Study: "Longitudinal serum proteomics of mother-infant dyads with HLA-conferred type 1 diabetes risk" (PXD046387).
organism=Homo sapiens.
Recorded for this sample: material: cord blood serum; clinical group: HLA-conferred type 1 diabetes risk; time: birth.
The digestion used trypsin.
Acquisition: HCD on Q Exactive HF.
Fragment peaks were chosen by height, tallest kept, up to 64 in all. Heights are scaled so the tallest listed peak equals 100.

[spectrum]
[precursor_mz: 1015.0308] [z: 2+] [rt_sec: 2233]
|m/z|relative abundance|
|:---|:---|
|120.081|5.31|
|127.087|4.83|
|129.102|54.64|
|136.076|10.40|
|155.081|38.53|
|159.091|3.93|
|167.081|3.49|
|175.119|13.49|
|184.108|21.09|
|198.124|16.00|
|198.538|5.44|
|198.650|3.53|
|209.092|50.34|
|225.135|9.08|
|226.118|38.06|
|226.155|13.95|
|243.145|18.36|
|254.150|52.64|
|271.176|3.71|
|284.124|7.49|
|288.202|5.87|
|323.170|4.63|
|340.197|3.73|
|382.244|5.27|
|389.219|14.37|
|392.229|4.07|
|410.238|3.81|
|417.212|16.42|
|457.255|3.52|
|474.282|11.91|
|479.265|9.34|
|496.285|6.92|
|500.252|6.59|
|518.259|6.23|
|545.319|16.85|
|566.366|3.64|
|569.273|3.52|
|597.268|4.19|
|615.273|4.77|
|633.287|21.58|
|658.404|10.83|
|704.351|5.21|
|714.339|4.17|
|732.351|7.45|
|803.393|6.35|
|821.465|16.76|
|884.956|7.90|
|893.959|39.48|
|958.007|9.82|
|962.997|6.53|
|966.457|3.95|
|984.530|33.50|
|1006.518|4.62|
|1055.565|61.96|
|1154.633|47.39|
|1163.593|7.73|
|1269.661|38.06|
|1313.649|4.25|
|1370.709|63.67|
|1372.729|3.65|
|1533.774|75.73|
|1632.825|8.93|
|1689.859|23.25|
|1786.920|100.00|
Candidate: NKPGVYTDVAYYLAWIR
Match confidence: 99%
Mods: none
Elemental formula: C97H141N23O25
Calculated mass: 2028.0469 Da
Precursor mass error: +0.1 ppm
Share of listed intensity explained: 77%
Cleavages seen: 16 of 16
From protein: Coagulation factor XII (F12, P00748)
Protein's organism: Homo sapiens
Order taken from the database: none
Explained peaks: 127.087 is internal PG-CO, 136.076 is Y immonium, 155.081 is internal PG, 159.091 is W immonium, 175.119 is y1, 225.135 is b2-H2O, 226.118 is b2-NH3, 226.155 is internal KP, 243.145 is b2, 254.150 is internal PGV, 271.176 is y2-NH3, 288.202 is y2, 323.170 is b3-NH3, 340.197 is b3, 382.244 is internal KPGV, 417.212 is internal PGVY, 457.255 is y3-NH3, 474.282 is y3, 479.265 is b5-NH3, 496.285 is b5, 518.259 is internal PGVYT, 545.319 is y4, 633.287 is internal PGVYTD, 658.404 is y5, 821.465 is y6, 884.956 is y15-H2O^2, 893.959 is y15^2, 958.007 is y16^2, 984.530 is y7, 1006.518 is precursor-NH3^2, 1055.565 is y8, 1154.633 is y9, 1269.661 is y10, 1370.709 is y11, 1533.774 is y12, 1632.825 is y13, 1689.859 is y14, 1786.920 is y15